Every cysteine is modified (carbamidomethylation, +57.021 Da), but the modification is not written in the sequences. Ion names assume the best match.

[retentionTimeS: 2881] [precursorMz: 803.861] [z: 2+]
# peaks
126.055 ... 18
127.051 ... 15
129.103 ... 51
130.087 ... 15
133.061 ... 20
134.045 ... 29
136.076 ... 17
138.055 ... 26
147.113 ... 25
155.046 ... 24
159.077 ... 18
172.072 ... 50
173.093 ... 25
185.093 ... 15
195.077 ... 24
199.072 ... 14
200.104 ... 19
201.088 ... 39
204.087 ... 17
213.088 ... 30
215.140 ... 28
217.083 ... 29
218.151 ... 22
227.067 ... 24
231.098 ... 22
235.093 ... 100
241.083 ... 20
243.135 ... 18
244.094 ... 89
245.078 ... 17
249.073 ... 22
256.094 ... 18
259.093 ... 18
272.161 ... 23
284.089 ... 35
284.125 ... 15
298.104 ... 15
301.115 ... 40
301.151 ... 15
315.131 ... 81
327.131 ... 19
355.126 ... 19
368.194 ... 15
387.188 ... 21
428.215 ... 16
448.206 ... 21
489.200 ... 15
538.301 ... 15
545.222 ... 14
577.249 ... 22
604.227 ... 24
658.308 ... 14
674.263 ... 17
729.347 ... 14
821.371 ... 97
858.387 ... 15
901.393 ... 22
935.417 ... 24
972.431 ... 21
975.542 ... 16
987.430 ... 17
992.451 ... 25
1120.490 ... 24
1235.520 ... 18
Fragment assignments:
134.05 → y1 +D
235.09 → y2 +T
244.09 → b2 +DQ
315.13 → b3 +A
428.22 → b4 +L
901.39 → b8
972.43 → b9 +A
217.08 → y2-H2O
387.19 → y4-H2O
227.07 → b2-NH3
298.10 → b3-NH3
538.30 → b5-H2O
272.16 → int TGL
Putative IDs:
1. DQALKDDDAETGLTD (99%)
Modifications: none; Explained intensity: 29%; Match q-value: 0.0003; Measured neutral mass: 1605.707 Da; Termini: one end was not made by the enzyme

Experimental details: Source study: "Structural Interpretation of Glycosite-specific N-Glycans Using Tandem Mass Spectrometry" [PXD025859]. Recorded for this sample: organism: Mus musculus; material: brain; treatment: sialidase. Peptides were generated by digestion with trypsin. Fragment spectra were generated by HCD and measured on Orbitrap Fusion Lumos.